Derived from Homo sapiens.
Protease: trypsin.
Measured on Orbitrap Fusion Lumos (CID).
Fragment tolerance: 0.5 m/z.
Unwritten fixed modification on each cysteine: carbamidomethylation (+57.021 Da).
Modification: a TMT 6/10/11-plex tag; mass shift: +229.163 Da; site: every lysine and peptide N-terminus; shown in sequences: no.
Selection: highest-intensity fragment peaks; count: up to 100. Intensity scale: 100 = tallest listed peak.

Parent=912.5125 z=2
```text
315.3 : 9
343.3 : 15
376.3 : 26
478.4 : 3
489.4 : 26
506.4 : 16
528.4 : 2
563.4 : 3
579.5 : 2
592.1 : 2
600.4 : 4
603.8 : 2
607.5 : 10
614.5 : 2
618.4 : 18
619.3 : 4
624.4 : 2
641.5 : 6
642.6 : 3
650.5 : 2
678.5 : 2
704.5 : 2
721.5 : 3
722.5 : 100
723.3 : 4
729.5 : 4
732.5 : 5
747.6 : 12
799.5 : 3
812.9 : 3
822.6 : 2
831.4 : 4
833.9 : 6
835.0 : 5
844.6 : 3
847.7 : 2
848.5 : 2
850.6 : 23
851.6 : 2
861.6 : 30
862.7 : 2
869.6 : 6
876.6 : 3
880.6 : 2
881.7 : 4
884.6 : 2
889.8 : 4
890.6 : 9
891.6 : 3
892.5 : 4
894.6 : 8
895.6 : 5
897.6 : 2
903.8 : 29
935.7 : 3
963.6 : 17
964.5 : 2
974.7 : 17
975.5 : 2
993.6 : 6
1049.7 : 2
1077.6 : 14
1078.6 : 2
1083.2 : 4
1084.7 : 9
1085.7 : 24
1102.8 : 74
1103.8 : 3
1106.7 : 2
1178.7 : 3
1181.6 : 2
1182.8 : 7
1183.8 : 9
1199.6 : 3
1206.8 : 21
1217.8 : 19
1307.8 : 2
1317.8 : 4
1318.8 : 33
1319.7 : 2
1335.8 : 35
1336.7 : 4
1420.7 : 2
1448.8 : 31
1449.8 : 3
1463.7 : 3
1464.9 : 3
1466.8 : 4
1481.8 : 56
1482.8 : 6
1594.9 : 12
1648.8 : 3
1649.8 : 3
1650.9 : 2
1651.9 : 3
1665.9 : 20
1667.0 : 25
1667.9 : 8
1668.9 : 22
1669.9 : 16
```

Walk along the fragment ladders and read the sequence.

The precursor, m/z 912.5125 with charge state 2+, has neutral mass 1823.010 Da.

With water plus a proton (19.018) as the starting point, the y ladder from the C-terminus reads:
y1 376.3: +357.3 = K(+229.16)
y2 489.4: +113.1 = L/I
y3 618.4: +129.0 = E
y4 747.6: +129.2 = E
y5 861.6: +114.0 = N
y6 974.7: +113.1 = L/I
y7 1102.8: +128.1 = Q
y8 1217.8: +115.0 = D
y9 1318.8: +101.0 = T
y10 1481.8: +163.0 = Y
The whole peptide (MH+) lies 342.2 above the last y ion, matching L/I with the terminal +229.16

From the N-terminus, the b series, with one proton (1.007) as its origin:
b1 343.3: +342.3 = L/I with the terminal +229.16
b2 506.4: +163.1 = Y
b3 607.5: +101.1 = T
b4 722.5: +115.0 = D
b5 850.6: +128.1 = Q
b6 963.6: +113.0 = L/I
b7 1077.6: +114.0 = N
b8 1206.8: +129.2 = E
b9 1335.8: +129.0 = E
b10 1448.8: +113.0 = L/I
From the end of the b ladder to the whole peptide (MH+, less water): 357.2 = K(+229.16)

The sequence assigned to this spectrum is IYTDQLNEEIK, and its computed mass is 1823.008 Da. These steps cannot tell L from I.

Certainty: 0.99
Identified fragments:
m/z 315.3: a1
m/z 343.3: b1
m/z 376.3: y1
m/z 478.4: a2
m/z 489.4: y2
m/z 506.4: b2
m/z 579.5: a3
m/z 607.5: b3
m/z 618.4: y3
m/z 619.3: y3 13C
m/z 704.5: b4-H2O
m/z 722.5: b4
m/z 723.3: b4 13C
m/z 729.5: y4-H2O
m/z 747.6: y4
m/z 822.6: a5
m/z 844.6: y5-NH3
m/z 850.6: b5
m/z 851.6: b5 13C
m/z 861.6: y5
m/z 862.7: y5 13C
m/z 903.8: precursor-H2O++
m/z 935.7: a6
m/z 963.6: b6
m/z 964.5: b6 13C
m/z 974.7: y6
m/z 975.5: y6 13C
m/z 1077.6: b7
m/z 1078.6: b7 13C
m/z 1084.7: y7-H2O
m/z 1085.7: y7-NH3
m/z 1102.8: y7
m/z 1103.8: y7 13C
m/z 1178.7: a8
m/z 1199.6: y8-H2O
m/z 1206.8: b8
m/z 1217.8: y8
m/z 1317.8: b9-H2O
m/z 1318.8: y9
m/z 1319.7: y9 13C
m/z 1335.8: b9
m/z 1336.7: b9 13C
m/z 1448.8: b10
m/z 1449.8: b10 13C
m/z 1481.8: y10
m/z 1482.8: y10 13C